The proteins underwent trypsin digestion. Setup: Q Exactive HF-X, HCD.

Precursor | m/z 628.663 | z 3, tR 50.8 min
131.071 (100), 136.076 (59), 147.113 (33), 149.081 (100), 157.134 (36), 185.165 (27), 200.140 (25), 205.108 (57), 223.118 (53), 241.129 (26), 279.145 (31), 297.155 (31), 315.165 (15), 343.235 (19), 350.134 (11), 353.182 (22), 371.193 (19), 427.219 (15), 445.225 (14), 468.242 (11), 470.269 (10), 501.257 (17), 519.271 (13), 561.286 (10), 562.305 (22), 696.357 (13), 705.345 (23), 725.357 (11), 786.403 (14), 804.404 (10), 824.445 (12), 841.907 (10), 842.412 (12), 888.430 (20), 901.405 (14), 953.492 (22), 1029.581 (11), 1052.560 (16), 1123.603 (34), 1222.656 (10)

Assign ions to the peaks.
ion	m/z
Y immonium	136.076
a(2)	157.134
y(10)	1123.603
y(1)	147.113
y(10) 2+	562.305
y(8)	953.492
b(4)-NH3	353.182
y(9)	1052.560
y(14) 2+	786.403
y(6)	696.357
y(7)	824.445
y(15)-NH3 2+ M+1	842.412
internal GEY	350.134
y(4)	468.242
y(15)-NH3 2+	841.907
y(11)	1222.656

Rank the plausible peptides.
LAQGEYVAVEKVEASYK (99%)